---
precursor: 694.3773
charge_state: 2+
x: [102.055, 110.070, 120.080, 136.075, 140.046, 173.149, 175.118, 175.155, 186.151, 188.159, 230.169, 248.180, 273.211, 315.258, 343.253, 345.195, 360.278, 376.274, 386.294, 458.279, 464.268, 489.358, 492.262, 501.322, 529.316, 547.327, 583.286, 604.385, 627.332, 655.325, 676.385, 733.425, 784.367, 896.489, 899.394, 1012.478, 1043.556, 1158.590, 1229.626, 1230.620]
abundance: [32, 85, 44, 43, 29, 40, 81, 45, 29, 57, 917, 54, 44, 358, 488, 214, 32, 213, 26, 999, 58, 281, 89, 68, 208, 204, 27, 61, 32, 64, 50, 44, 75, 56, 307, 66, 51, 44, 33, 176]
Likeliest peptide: (tmt)-DFYEDIK(tmt) [99%]
Molecular formula: C59[13C]8H100N10[15N]2O19
Error: -2.6 ppm
Matched intensity: 45%
Bonds covered: 6 of 6
From protein: Agmatine deiminase (NEMVEDRAFT_v1g246873, A7SR61)
Measured neutral mass: 1386.740 Da
Order not fixed by the main ion series: none
Assignments: 376.274 = y1 +K(tmt), 489.358 = y2 +I, 604.385 = y3 +D, 733.425 = y4 +E, 896.489 = y5 +Y, 1043.556 = y6 +F, 345.195 = b1 +(tmt)-D, 492.262 = b2 +F, 655.325 = b3 +Y, 784.367 = b4 +E, 899.394 = b5 +D, 1012.478 = b6 +I, 464.268 = a2, 627.332 = a3, 102.055 = Imm-E, 120.080 = Imm-F, 136.075 = Imm-Y, 230.169 = tag ion

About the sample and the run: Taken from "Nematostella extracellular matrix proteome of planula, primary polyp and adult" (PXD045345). The sample originates from Nematostella vectensis. The sample: material: decellularized mesoglea (extracellular matrix). Enzyme: trypsin. MS instrument: Q Exactive.